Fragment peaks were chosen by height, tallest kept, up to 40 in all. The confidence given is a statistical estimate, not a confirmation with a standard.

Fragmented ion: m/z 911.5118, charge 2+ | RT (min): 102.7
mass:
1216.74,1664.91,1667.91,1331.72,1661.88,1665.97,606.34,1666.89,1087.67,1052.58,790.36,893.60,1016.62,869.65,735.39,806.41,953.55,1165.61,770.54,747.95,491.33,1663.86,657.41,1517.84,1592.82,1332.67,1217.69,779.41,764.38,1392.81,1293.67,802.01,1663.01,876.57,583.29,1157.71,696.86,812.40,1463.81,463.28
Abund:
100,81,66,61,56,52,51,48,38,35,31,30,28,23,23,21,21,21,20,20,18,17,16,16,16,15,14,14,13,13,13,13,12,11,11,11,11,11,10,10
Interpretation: [TMTpro]-WDEAFVLQVALAR (secure, 99%)
Intensity explained: 51% | Backbone bonds with an ion: 10 of 12 | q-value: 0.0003 | Observed mass: 1821.009 Da | Residues the ladder does not order: L11-R13
Peak assignments: 463.28 [a1] | 491.33 [b1] | 606.34 [b2] | 657.41 [y6] | 735.39 [b3] | 770.54 [y7] | 806.41 [b4] | 869.65 [y8] | 953.55 [b5] | 1016.62 [y9] | 1052.58 [b6] | 1087.67 [y10] | 1165.61 [b7] | 1216.74 [y11] | 1217.69 [y11 isotope] | 1293.67 [b8] | 1331.72 [y12] | 1332.67 [y12 isotope] | 1392.81 [b9] | 1463.81 [b10]

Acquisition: The specimen is from Streptomyces formicae. Experimental condition: material: whole-cell biomass; medium: SFM agar; time: 5 days growth. Proteolysis: trypsin. How were the spectra acquired? On Orbitrap Eclipse, using CID. Fragment tolerance: 0.5 m/z.